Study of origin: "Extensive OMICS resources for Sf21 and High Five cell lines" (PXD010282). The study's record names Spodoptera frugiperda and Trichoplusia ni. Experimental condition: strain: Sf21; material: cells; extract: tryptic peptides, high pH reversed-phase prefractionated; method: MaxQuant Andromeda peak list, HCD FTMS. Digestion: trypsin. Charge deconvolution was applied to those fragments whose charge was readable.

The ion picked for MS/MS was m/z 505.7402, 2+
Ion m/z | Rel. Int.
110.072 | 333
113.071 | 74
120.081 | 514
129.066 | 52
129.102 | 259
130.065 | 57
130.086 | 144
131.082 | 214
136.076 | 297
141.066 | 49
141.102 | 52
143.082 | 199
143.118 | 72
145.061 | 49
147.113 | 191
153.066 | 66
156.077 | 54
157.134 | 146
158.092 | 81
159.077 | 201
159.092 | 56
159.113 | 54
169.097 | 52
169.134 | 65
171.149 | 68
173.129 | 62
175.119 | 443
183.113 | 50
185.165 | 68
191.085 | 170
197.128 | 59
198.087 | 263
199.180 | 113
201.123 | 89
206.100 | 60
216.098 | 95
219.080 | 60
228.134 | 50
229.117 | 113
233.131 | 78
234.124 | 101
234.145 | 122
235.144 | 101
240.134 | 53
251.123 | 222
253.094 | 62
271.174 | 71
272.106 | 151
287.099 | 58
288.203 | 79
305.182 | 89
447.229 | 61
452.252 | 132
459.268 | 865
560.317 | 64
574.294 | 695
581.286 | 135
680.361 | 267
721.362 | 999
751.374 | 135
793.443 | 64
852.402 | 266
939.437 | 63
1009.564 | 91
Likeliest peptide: ASMFDGNIR
Reliability: 99%
Other candidates: none
Formula: C42H67N13O14S; Share of listed intensity explained: 50%; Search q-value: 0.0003
Fragment assignments: y1 175.12 | y2 288.20 | y4 459.27 | y5 574.29 | y6 721.36 | y7 852.40 | y8 939.44 | b2 159.08 | y1-NH3 158.09 | y2-NH3 271.17 | b2-H2O 141.07 | b3-H2O 272.11 | a2 131.08 | int(SM-CO) 191.09 | int(SM) 219.08 | int(NI) 228.13 | int(DGN) 287.10 | imm F 120.08